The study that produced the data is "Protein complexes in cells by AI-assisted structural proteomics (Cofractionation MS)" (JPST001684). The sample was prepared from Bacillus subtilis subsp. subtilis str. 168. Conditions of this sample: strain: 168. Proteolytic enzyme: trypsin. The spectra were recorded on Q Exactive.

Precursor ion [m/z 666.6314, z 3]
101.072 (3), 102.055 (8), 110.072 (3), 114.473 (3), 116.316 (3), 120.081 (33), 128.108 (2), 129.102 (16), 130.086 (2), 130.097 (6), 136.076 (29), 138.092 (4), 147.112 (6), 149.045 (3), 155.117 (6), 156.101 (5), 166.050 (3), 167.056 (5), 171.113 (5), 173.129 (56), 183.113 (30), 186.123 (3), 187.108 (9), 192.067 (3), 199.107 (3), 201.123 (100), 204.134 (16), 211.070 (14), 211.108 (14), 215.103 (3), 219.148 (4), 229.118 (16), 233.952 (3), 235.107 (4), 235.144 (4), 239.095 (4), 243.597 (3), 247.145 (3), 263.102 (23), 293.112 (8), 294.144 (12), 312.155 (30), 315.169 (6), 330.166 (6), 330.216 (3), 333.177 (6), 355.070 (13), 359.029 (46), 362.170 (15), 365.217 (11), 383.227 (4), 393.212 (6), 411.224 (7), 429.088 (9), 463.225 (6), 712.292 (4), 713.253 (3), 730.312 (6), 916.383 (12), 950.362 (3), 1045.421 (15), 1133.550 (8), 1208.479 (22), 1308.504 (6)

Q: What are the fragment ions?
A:
a1: 102.055
immonium H: 110.072
immonium F: 120.081
y1-H2O: 129.102
y1-NH3: 130.086
immonium Y: 136.076
y1: 147.112
y2-H2O: 186.123
y2-NH3: 187.108
a2: 201.123
y2: 204.134
b2-H2O: 211.108
internal DV: 215.103
internal VF-CO: 219.148
b2: 229.118
internal FD-CO: 235.107
internal VF: 247.145
internal FD: 263.102
internal YE: 293.112
b3-H2O: 312.155
y3-H2O: 315.169
b3: 330.166
y3: 333.177
internal VFD: 362.170
b4-H2O: 411.224
y6: 730.312
y8: 916.383
y9: 1045.421
y10: 1208.479

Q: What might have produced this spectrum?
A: EVTVFDVYEGEHMEEGK
Probability: 0.99

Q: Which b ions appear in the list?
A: b2 and b3.

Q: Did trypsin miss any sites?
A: None.

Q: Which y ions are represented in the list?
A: y1, y2, y3, y6, y8, y9 and y10.

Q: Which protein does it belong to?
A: Phenylalanine--tRNA ligase beta subunit (pheT, P17922), residues 746 to 762.